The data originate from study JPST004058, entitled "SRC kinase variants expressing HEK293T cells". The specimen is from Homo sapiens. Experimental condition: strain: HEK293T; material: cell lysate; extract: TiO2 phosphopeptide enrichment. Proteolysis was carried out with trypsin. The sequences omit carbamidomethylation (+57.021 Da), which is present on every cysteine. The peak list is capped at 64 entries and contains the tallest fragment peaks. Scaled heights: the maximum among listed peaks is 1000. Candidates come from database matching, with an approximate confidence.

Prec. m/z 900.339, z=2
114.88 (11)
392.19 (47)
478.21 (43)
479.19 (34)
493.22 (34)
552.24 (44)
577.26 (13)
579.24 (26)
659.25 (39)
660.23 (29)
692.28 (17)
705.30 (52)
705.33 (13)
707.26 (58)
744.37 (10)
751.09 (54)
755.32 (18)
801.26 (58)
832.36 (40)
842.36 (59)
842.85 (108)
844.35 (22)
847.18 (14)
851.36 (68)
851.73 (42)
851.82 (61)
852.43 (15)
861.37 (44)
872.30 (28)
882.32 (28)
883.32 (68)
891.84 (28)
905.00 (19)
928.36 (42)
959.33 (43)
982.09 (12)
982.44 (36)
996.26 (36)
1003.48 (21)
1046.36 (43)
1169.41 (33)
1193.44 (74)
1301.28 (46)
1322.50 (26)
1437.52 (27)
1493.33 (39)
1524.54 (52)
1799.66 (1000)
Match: FQDSEFSSS(ph)QGEDEK, 0.95
PTMs: phosphorylation on S9
Formula: C71H103N18O35P
Calculated monoisotopic mass: 1798.6571 Da
Explained intensity: 54%
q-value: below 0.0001
Species: Homo sapiens
Observed mass: 1798.663 Da
Order not shown by the fragments: F1-S4, Q10-D13, E14-K15
Peak annotations: 705.30 -> y6+, 851.36 -> parent-H3PO4++, 861.37 -> y8-H3PO4+, 872.30 -> y7+, 891.84 -> parent-NH3++, 928.36 -> b8+, 959.33 -> y8+, 1046.36 -> y9+, 1193.44 -> y10+, 1322.50 -> y11+, 1524.54 -> b13+, 1799.66 -> parent+